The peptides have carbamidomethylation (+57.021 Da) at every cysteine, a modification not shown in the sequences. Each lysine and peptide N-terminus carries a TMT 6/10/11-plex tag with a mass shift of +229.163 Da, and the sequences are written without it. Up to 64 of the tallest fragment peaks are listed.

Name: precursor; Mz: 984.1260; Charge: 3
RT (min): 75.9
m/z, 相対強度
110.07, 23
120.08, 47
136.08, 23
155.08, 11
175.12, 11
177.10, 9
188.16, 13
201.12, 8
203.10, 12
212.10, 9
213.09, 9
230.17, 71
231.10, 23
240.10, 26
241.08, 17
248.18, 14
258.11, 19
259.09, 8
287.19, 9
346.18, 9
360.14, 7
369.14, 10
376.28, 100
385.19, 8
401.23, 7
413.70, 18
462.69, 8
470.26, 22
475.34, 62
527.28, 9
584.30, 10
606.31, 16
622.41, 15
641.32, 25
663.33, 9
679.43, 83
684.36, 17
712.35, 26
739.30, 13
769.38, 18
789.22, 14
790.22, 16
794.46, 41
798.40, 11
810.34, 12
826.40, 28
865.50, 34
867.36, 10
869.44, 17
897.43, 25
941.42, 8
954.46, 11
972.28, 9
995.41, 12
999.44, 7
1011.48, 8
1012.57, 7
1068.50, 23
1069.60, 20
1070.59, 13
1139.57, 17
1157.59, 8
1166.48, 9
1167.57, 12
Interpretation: GGGS[Phospho]GGGAGGAGGGVTEEQEGFADGFVK
Match probability: 99%
Molecular formula: C116[13C]8H191N32[15N]2O47P
Calculated mass: 2949.3548 Da
Precursor error: +0.5 ppm
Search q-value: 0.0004
Protein: Transcription factor JunB (JUNB, P17275)
Position in protein: 114-141
Protein's organism: Homo sapiens
Measured neutral mass: 2949.356 Da
Order not shown by the fragments: S4-G7, G10-A11, V15-E20
Fragment annotation:
ion	m/z
y1	376.28
y4	679.43
cleaved tag	230.17
y2	475.34
immonium F	120.08
y5	794.46
y6	865.50
b10-H3PO4	826.40
b8-H3PO4	712.35
int(EQ-H2O)	240.10
b11-H3PO4	897.43
b7-H3PO4	641.32
int(TE)	231.10
b14-H3PO4	1068.50
b4-H3PO4	470.26
y8	1069.60
int(EQ)	258.11
b9-H3PO4	769.38
int(EE-H2O)	241.08
y3	622.41
b7	739.30
b11	995.41
b8	810.34
int(TE-CO)	203.10
b15-H3PO4	1167.57
b12-H3PO4	954.46
b6-H3PO4	584.30
b9	867.36
b1	287.19
b5-H3PO4	527.28
b14	1166.48
int(TE-H2O)	213.09
int(VT)	201.12
b13-H3PO4	1011.48
int(EE)	259.09
int(TEE)	360.14
y7	1012.57
b3	401.23

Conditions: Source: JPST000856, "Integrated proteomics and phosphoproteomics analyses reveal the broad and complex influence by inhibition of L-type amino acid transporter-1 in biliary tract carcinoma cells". Organism of origin: Homo sapiens. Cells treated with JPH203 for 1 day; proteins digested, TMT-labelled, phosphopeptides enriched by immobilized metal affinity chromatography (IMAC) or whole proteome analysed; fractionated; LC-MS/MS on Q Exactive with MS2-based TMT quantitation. Conditions of this sample: strain: KKU-213; material: biliary tract cancer cells; extract: IMAC phosphopeptide enrichment. Peptides were produced with trypsin as the protease. Mass spectrometer used: Q Exactive.